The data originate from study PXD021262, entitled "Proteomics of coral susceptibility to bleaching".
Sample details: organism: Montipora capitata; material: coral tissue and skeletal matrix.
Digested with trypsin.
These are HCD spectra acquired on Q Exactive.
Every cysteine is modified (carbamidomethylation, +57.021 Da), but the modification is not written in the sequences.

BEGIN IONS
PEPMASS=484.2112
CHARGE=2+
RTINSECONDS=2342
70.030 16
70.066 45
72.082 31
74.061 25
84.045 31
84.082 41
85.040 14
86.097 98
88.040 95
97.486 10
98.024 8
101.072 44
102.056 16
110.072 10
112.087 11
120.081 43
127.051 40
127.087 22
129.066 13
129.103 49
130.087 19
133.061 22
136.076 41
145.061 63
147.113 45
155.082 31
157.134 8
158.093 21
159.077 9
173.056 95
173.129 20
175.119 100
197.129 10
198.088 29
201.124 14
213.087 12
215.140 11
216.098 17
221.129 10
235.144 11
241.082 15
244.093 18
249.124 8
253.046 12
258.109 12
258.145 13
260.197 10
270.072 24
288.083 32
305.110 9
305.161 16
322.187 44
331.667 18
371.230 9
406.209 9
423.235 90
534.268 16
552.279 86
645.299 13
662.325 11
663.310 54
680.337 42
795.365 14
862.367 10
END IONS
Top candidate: DGDQETFR
Match confidence: 99%
Lower-ranked matches: -
Modified residues: none
Elemental formula: C39H58N12O17
Calculated monoisotopic mass: 966.4043 Da
Mass error: +3.7 ppm
Precursor neutral mass: 966.408 Da
Order taken from the database: D1-G2
Assignments: {"imm. T": 74.06, "imm. E-H2O": 84.05, "a1": 88.04, "imm. Q": 101.07, "imm. E": 102.06, "imm. R-NH3": 112.09, "imm. F": 120.08, "a2": 145.06, "y1-NH3": 158.09, "b2": 173.06, "y1": 175.12, "int DQ-CO": 216.10, "int TF-CO": 221.13, "int DQ": 244.09, "int TF": 249.12, "int QE": 258.11, "b3-H2O": 270.07, "b3": 288.08, "y2-NH3": 305.16, "y2": 322.19, "y5-H2O++": 331.67, "y3-NH3": 406.21, "y3": 423.24, "y4-H2O": 534.27, "y4": 552.28, "y5-H2O": 662.33, "y5-NH3": 663.31, "y5": 680.34, "y6": 795.37}